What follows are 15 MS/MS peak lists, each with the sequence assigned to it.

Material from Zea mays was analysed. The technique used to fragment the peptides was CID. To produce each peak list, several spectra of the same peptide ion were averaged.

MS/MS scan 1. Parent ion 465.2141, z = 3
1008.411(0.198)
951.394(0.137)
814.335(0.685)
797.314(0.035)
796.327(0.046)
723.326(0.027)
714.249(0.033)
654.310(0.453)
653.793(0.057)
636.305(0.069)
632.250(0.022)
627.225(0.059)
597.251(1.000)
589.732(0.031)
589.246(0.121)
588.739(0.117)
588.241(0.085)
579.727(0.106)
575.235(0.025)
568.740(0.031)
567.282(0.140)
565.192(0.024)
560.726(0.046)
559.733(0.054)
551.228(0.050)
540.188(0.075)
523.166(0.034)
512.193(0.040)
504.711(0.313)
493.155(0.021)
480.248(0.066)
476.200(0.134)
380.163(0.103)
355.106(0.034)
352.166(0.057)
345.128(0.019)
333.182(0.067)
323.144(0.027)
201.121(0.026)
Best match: SIGQGHC[Carbamidomethyl]SSFTGR
Conf.: 0.99
Marked peaks: b2 = 201.12, int QGH = 323.14, y3 = 333.18, int GQGH = 380.16, y8^2+ = 476.20, y4 = 480.25, y9^2+ = 504.71, y10-H2O^2+ = 559.73, y5 = 567.28, y10^2+ = 568.74, y11-H2O^2+ = 588.24, y11-NH3^2+ = 588.74, y11-NH3^2+ iso1 = 589.25, y11^2+ = 597.25, y6-H2O = 636.31, y12^2+ = 653.79, y6 = 654.31, y7-H2O = 796.33, y7-NH3 = 797.31, y7 = 814.34, y8 = 951.39, y9 = 1008.41

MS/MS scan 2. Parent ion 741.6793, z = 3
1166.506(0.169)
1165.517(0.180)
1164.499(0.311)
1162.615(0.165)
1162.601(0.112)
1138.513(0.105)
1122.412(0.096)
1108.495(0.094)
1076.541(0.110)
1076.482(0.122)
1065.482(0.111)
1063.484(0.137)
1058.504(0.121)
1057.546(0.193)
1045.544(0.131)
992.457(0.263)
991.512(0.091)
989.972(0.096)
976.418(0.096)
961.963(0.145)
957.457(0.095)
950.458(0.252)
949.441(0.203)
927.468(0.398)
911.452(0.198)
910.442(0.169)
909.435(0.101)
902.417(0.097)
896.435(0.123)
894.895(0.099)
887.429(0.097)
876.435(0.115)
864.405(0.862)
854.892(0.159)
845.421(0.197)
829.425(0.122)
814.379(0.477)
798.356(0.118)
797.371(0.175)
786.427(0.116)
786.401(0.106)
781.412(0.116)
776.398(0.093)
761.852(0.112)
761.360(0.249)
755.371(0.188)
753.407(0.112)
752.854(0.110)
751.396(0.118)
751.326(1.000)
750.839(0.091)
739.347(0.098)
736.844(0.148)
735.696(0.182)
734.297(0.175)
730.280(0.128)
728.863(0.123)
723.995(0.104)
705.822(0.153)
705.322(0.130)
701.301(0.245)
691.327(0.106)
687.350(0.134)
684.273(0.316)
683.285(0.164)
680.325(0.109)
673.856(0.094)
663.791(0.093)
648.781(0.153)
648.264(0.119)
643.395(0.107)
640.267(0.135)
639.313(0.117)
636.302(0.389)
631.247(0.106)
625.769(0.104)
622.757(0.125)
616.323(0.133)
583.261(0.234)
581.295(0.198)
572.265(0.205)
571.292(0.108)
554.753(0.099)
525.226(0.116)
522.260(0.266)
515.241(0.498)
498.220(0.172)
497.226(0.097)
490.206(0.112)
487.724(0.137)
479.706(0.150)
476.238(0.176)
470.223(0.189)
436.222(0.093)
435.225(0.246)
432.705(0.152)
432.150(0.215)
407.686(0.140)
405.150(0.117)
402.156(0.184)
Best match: SAENLGEILMGDQ[Deamidated]IDNSPYR
Conf.: 0.99
Marked peaks: b4 = 402.16, y7^2+ = 432.71, y3 = 435.23, y3 iso1 = 436.22, y8^2+ = 497.23, b5-NH3 = 498.22, b5 = 515.24, y4 = 522.26, y9^2+ = 554.75, b6 = 572.27, y10^2+ = 583.26, y5 = 636.30, y11-NH3^2+ = 640.27, y11^2+ = 648.78, b7-H2O = 683.29, b7-NH3 = 684.27, b7 = 701.30, y12^2+ = 705.32, y12^2+ iso1 = 705.82, y6-NH3 = 734.30, y6 = 751.33, y13-H2O^2+ = 752.85, y13^2+ = 761.85, b8-NH3 = 797.37, b8 = 814.38, y15^2+ = 854.89, y7 = 864.41, y16-H2O^2+ = 902.42, b9-H2O = 909.44, b9-NH3 = 910.44, y16^2+ = 911.45, b9 = 927.47, y8-NH3 = 976.42, b10 = 1058.50, y9 = 1108.50, y10 = 1165.52, y10 iso1 = 1166.51

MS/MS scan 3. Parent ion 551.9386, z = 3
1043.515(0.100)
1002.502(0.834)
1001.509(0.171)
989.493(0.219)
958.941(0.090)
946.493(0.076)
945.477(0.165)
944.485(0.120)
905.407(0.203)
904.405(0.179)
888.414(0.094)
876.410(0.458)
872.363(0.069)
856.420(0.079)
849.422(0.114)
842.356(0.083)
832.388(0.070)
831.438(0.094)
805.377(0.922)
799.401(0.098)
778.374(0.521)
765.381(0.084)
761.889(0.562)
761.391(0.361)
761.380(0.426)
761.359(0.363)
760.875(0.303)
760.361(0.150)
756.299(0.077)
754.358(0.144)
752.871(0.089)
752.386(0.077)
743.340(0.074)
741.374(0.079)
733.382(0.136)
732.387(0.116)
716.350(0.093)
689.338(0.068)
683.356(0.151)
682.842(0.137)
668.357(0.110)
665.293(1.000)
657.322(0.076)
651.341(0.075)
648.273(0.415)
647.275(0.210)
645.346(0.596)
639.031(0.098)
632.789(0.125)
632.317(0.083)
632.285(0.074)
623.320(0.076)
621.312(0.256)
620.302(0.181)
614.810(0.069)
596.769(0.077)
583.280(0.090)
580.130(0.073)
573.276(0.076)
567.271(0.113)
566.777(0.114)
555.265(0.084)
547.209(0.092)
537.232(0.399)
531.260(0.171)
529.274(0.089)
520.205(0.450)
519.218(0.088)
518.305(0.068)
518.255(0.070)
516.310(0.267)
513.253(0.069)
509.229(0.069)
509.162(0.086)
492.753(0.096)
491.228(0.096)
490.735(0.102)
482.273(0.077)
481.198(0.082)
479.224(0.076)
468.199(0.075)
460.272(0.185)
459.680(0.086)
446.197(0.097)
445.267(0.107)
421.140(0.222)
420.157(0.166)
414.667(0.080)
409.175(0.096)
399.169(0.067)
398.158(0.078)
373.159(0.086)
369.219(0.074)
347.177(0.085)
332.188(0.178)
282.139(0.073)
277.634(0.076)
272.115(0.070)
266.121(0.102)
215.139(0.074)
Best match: QHGDVQLAC[Carbamidomethyl]EALGQK
Conf.: 0.99
Marked peaks: b2 = 266.12, y3 = 332.19, int HGDV = 409.18, b4-H2O = 420.16, b4-NH3 = 421.14, y4 = 445.27, y5 = 516.31, b5-H2O = 519.22, b5-NH3 = 520.21, b5 = 537.23, y6 = 645.35, b6-H2O = 647.28, b6-NH3 = 648.27, y12-H2O^2+ = 657.32, b6 = 665.29, b7-H2O = 760.36, b7-NH3 = 761.36, b7 = 778.37, y7 = 805.38, b8-NH3 = 832.39, b8 = 849.42, y8 = 876.41, y9 = 989.49

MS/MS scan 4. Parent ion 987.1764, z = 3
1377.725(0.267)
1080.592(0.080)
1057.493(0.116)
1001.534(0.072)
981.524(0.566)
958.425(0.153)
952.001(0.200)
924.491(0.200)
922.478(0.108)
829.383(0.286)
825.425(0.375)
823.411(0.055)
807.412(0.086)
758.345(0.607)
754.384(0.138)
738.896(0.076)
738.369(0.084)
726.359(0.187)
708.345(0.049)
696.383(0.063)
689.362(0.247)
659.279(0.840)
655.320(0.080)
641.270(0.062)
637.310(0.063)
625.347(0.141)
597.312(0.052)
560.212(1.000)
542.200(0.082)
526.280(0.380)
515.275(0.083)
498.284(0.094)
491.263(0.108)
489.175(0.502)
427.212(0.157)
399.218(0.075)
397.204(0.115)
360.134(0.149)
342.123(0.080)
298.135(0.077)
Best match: [Acetyl]-STEEAVVAEVPVTEVPAEVPAAQVAEAPK
Conf.: 0.90
Marked peaks: int PAE = 298.14, b3-H2O = 342.12, b3 = 360.13, int AEVP = 397.20, int EAVV = 399.22, y4-NH3 = 427.21, b4 = 489.18, y10^2+ = 491.26, y5 = 515.28, int PVTEV = 526.28, b5-H2O = 542.20, b5 = 560.21, y6-NH3 = 597.31, b6-H2O = 641.27, b6 = 659.28, y14^2+ = 689.36, y15^2+ = 738.90, b7 = 758.35, b8 = 829.38, y19^2+ = 952.00, b9 = 958.43, y10 = 981.52, y20^2+ = 1001.53, b10 = 1057.49, y11 = 1080.59, y14 = 1377.73

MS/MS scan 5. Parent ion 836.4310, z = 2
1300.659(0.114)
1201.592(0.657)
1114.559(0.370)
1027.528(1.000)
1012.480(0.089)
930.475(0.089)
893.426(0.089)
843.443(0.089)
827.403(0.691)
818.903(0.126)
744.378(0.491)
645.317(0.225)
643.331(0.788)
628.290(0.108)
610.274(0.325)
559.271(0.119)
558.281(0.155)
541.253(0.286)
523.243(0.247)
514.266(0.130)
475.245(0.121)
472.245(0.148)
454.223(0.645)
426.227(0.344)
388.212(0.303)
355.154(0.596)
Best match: QTAAVSSPSVTPASPSGK
Conf.: 0.99
Marked peaks: b4-NH3 = 355.15, y4 = 388.21, b5-NH3 = 454.22, y5 = 475.25, y11^2+ = 514.27, b6-NH3 = 541.25, b6 = 558.28, b7-NH3 = 628.29, y7 = 643.33, b7 = 645.32, y8 = 744.38, y9 = 843.44, y10 = 930.48, b11-NH3 = 1012.48, y11 = 1027.53, y12 = 1114.56, y13 = 1201.59, y14 = 1300.66

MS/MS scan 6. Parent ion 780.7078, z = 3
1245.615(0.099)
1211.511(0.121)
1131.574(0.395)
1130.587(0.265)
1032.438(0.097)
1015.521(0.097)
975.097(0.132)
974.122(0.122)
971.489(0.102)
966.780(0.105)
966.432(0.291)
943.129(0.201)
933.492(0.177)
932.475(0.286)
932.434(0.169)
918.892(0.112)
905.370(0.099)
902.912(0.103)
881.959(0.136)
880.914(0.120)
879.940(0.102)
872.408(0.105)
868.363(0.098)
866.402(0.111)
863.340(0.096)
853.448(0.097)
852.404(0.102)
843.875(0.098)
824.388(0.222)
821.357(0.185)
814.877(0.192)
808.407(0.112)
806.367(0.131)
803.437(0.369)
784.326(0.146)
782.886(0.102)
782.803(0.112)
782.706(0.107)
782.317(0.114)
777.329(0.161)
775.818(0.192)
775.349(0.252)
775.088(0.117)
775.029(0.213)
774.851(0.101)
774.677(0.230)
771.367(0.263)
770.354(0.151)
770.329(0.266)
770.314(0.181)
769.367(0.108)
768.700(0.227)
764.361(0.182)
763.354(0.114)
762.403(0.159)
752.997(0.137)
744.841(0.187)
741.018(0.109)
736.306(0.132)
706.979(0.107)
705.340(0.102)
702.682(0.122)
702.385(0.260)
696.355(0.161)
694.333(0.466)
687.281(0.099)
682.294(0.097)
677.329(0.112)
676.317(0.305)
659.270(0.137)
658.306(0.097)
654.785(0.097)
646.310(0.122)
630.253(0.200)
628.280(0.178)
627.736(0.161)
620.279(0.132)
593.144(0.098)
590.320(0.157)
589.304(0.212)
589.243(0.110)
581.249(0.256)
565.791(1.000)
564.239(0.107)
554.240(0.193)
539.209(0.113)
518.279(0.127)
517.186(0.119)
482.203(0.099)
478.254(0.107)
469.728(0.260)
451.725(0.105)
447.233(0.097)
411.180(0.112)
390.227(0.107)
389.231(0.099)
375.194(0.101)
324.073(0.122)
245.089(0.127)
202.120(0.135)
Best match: TSSGTFLSANEDPTETLAEIEK
Conf.: 0.99
Marked peaks: y3 = 389.23, y4 = 518.28, y10^2+ = 565.79, b6 = 581.25, y5 = 589.30, b7-H2O = 676.32, b7-H2O iso1 = 677.33, b7 = 694.33, y6 = 702.39, y13^2+ = 744.84, b8-H2O = 763.35, y14-H2O^2+ = 771.37, precursor-H2O^3+ = 774.68, precursor-NH3^3+ = 775.03, y7 = 803.44, y15-H2O^2+ = 814.88, b9 = 852.40, y8 = 932.48, y8 iso1 = 933.49, b10 = 966.43, y9-H2O = 1015.52, y10 = 1130.59, y11 = 1245.62

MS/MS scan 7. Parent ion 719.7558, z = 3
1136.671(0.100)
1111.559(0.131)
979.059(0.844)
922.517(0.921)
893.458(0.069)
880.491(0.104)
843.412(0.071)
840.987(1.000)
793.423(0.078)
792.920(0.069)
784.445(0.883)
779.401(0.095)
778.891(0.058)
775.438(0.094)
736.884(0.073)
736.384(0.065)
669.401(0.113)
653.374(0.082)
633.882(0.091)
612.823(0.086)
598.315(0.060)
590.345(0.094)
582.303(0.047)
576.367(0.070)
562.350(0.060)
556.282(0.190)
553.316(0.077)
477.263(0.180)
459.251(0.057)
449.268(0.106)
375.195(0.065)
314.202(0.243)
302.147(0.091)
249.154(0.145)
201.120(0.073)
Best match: SILYIETADRPGLLLEIIK
Conf.: 0.90
Marked peaks: b2 = 201.12, b3 = 314.20, a4 = 449.27, b4-H2O = 459.25, b4 = 477.26, a5 = 562.35, y10^2+ = 576.37, b5 = 590.35, y11^2+ = 633.88, y12^2+ = 669.40, y14-H2O^2+ = 775.44, y14^2+ = 784.45, y15^2+ = 840.99, y16^2+ = 922.52, y17^2+ = 979.06

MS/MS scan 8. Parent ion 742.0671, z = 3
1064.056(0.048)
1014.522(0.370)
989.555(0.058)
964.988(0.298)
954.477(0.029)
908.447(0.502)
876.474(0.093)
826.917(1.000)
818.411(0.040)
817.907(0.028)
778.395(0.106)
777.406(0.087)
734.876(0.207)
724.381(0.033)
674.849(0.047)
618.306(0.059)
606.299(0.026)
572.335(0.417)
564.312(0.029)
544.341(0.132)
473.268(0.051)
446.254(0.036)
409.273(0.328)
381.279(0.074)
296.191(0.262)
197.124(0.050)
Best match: PVVLYPSPGMGHLVSMIELGK
Conf.: 0.99
Marked peaks: b2 = 197.12, b3 = 296.19, a4 = 381.28, b4 = 409.27, y4 = 446.25, int VLYP = 473.27, a5 = 544.34, b5 = 572.34, b12^2+ = 618.31, b13^2+ = 674.85, b14^2+ = 724.38, y14^2+ = 734.88, y7 = 777.41, y15^2+ = 778.40, y16-H2O^2+ = 817.91, y16-NH3^2+ = 818.41, y16^2+ = 826.92, y8 = 876.47, y17^2+ = 908.45, b18^2+ = 954.48, y18^2+ = 964.99, y9 = 989.56, y19^2+ = 1014.52, y20^2+ = 1064.06

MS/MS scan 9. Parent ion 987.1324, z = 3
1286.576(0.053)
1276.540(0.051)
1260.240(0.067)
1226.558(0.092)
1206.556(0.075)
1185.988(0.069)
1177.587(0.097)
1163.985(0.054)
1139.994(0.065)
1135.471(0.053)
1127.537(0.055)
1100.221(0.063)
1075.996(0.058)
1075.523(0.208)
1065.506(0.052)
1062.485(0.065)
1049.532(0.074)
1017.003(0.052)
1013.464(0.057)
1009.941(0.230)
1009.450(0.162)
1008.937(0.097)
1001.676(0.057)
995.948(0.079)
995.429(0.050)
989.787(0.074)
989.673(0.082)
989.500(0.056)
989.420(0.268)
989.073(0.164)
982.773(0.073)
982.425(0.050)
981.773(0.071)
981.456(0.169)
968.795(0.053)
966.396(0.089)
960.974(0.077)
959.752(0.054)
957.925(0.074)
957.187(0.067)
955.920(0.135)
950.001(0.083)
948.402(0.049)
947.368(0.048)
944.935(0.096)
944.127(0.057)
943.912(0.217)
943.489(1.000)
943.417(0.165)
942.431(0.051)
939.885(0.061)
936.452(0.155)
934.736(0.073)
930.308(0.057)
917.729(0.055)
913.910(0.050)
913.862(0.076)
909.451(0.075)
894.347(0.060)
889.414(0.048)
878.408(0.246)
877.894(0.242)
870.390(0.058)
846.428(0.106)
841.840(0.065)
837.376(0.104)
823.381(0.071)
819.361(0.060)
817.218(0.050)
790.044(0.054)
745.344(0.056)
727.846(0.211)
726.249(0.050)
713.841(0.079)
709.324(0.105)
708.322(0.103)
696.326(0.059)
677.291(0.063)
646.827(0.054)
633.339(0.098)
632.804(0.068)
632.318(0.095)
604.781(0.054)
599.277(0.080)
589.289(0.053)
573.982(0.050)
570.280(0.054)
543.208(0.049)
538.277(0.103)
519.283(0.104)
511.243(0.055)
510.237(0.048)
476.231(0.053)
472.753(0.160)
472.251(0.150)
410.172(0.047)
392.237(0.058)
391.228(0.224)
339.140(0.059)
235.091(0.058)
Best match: SNHAVAEQVLQNYN[Deamidated]GQMMPNVNQPFK
Conf.: 0.85
Other possibilities: SNHAVAEQVLQNYNGQ[Deamidated]MMPNVNQPFK (confidence 0.05); SNHAVAEQVLQN[Deamidated]YNGQMMPNVNQPFK (confidence 0.05)
The peaks do not settle the modification site.
Marked peaks, taking the likeliest candidate: b3 = 339.14, y3 = 391.23, y3 iso1 = 392.24, b4 = 410.17, y8^2+ = 472.25, y8^2+ iso1 = 472.75, y4 = 519.28, b11^2+ = 589.29, y5 = 633.34, b7 = 709.32, b13^2+ = 727.85, b8-H2O = 819.36, b8 = 837.38, y7 = 846.43, b16^2+ = 877.89, b16^2+ iso1 = 878.41, b9 = 936.45, b17^2+ = 943.42, y8 = 943.49, b17^2+ iso1 = 943.91, y16^2+ = 955.92, precursor-NH3^3+ = 981.46, b18^2+ = 1008.94, b18^2+ iso1 = 1009.45, b18^2+ iso2 = 1009.94, b10 = 1049.53, b21^2+ = 1163.99, b11 = 1177.59, b23-NH3^2+ = 1276.54

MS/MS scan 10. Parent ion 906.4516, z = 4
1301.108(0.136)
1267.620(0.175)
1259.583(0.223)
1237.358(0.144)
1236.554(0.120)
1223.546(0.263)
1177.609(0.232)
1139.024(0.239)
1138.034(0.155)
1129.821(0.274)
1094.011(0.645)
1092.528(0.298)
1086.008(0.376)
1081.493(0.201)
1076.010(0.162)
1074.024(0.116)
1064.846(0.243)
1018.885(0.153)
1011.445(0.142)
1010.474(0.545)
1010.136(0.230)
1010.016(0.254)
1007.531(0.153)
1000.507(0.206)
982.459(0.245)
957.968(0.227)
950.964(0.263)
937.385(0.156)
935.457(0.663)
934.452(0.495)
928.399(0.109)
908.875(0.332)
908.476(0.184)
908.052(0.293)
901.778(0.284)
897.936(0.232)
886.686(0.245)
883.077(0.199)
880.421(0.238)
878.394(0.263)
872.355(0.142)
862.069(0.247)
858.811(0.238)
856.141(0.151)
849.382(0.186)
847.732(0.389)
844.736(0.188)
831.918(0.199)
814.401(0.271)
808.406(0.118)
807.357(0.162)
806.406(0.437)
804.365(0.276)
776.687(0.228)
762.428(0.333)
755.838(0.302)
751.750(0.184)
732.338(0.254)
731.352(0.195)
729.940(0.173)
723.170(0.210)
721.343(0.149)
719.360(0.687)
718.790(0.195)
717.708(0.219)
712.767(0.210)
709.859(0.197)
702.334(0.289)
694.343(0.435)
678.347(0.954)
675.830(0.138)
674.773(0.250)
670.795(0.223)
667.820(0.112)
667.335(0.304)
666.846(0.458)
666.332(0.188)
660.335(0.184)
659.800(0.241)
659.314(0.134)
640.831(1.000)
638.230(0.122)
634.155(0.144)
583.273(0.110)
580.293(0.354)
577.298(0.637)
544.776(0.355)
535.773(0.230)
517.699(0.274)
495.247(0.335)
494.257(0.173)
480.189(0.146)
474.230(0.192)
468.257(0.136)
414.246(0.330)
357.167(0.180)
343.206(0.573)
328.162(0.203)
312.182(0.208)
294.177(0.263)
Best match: RVPDPEPITTATASPQQQVGSQNQSAGAQTYAPAR
Conf.: 0.90
Marked peaks: int AGAQ = 328.16, y3 = 343.21, int TASP = 357.17, y4 = 414.25, b4 = 468.26, b9-H2O^2+ = 494.26, b10-H2O^2+ = 544.78, y5 = 577.30, b11-H2O^2+ = 580.29, y13-NH3^2+ = 659.31, y6-H2O = 660.34, b13-H2O^2+ = 666.33, b13-NH3^2+ = 666.85, y13^2+ = 667.82, y6 = 678.35, b6 = 694.34, b14-H2O^2+ = 709.86, y7 = 806.41, y9 = 934.45, b18-NH3^2+ = 950.96, b19-NH3^2+ = 1000.51, y11 = 1092.53, y21^2+ = 1094.01, b11 = 1177.61, y24^2+ = 1223.55, b25-NH3^2+ = 1301.11

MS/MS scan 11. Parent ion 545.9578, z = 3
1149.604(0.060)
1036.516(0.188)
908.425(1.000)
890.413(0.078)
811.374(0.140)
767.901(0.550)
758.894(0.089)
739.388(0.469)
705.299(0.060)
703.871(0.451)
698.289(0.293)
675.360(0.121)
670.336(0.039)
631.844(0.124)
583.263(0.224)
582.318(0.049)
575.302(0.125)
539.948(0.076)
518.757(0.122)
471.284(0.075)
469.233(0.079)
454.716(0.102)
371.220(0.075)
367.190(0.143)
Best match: TGAGSLLKPLN[Deamidated]SEYGK
Conf.: 0.99
Marked peaks: y3 = 367.19, int GSLL = 371.22, y8^2+ = 454.72, b6-H2O = 469.23, y9^2+ = 518.76, precursor-H2O^3+ = 539.95, y10^2+ = 575.30, b7-H2O = 582.32, y5 = 583.26, y11^2+ = 631.84, y12^2+ = 675.36, y6 = 698.29, y13^2+ = 703.87, int PLN[Deamidated]SEY = 705.30, y14^2+ = 739.39, y15-H2O^2+ = 758.89, y15^2+ = 767.90, y7 = 811.37, y8-H2O = 890.41, y8 = 908.43, y9 = 1036.52, y10 = 1149.60

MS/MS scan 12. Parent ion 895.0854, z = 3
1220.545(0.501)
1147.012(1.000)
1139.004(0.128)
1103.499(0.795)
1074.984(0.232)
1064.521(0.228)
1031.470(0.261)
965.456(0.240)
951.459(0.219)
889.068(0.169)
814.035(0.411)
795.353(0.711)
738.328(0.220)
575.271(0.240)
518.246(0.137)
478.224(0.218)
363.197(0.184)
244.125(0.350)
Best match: SGVFSGSC[Carbamidomethyl]TTNLDHGVVAVGYGAENGK
Conf.: 0.90
Marked peaks: b3 = 244.13, b5 = 478.22, y5 = 518.25, y6 = 575.27, y7 = 738.33, y8 = 795.35, y24^3+ = 814.04, precursor-H2O^3+ = 889.07, y19^2+ = 951.46, y10 = 965.46, y20^2+ = 1031.47, y11 = 1064.52, y21^2+ = 1074.98, y22^2+ = 1103.50, y23^2+ = 1147.01, y24^2+ = 1220.55

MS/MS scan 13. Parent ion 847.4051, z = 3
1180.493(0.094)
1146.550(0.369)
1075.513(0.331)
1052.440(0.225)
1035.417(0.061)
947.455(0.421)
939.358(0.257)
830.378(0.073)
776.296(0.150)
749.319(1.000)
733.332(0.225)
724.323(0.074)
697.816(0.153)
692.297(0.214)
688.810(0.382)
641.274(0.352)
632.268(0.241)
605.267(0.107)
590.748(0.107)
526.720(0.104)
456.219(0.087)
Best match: QQMIDC[Carbamidomethyl]YIQTLAQVVGSEEEAK
Conf.: 0.90
Marked peaks: y5 = 605.27, y6 = 692.30, y7 = 749.32, b6 = 776.30, y8-H2O = 830.38, b7 = 939.36, y9 = 947.46, b8-NH3 = 1035.42, b8 = 1052.44, y10 = 1075.51, y11 = 1146.55, b9 = 1180.49

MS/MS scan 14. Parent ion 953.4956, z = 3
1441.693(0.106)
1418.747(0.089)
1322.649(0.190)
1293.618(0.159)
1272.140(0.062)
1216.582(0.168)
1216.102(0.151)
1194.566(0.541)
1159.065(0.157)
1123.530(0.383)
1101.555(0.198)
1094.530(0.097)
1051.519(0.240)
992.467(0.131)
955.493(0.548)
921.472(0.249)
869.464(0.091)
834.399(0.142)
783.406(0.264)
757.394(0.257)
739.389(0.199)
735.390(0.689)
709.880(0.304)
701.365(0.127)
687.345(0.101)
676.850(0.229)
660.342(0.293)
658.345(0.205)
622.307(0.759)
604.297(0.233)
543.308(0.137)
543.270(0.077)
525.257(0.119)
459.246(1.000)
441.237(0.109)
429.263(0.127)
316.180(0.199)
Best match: TITLNDVPGHGTIVFVAN[Deamidated]SWIYPQSK
Conf.: 0.99
Marked peaks: b3 = 316.18, b4 = 429.26, y4-H2O = 441.24, y4 = 459.25, b5 = 543.31, y5-H2O = 604.30, y5 = 622.31, b6 = 658.35, b13^2+ = 660.34, b14-NH3^2+ = 701.37, b14^2+ = 709.88, y6 = 735.39, b7-H2O = 739.39, b7 = 757.39, b15^2+ = 783.41, y7 = 921.47, y19^2+ = 1051.52, y9 = 1123.53, y10 = 1194.57, y23^2+ = 1272.14, y11 = 1293.62, y24^2+ = 1322.65, b14 = 1418.75

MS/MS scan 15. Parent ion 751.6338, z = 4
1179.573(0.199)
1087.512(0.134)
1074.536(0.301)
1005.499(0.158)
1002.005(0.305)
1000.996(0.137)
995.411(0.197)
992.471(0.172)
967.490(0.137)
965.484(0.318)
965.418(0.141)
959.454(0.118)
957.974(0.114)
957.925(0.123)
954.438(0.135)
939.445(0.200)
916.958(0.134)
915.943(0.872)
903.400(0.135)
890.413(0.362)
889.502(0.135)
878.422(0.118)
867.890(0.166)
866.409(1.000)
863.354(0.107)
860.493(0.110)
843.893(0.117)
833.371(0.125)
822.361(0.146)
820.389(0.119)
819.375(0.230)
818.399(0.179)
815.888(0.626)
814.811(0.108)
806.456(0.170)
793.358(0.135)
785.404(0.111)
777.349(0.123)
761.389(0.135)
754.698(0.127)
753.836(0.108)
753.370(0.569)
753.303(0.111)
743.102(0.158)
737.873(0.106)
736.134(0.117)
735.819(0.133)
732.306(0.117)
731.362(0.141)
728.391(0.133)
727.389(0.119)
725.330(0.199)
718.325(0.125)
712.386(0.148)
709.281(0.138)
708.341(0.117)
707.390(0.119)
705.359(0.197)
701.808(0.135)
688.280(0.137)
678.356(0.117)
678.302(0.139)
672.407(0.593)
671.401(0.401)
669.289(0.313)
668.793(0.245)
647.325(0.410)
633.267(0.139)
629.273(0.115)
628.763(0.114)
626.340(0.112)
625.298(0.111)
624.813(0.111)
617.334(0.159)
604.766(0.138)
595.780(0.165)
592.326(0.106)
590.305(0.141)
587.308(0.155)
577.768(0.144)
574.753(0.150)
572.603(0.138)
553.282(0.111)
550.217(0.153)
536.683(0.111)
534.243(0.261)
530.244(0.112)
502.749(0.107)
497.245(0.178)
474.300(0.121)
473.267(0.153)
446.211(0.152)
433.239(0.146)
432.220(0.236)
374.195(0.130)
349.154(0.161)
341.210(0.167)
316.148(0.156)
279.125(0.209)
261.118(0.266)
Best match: SVEFAIGDALAVVTTDNFMDHVPTVQVK
Conf.: 0.90
Marked peaks: b3 = 316.15, b5 = 534.24, b6 = 647.33, y6 = 671.40, y19^3+ = 705.36, y14^2+ = 815.89, b8 = 819.38, b8 iso1 = 820.39, y15^2+ = 866.41, y8-H2O = 889.50, b9 = 890.41, y16^2+ = 915.94, y17^2+ = 965.48, y18-NH3^2+ = 992.47, y18^2+ = 1001.00, b11 = 1074.54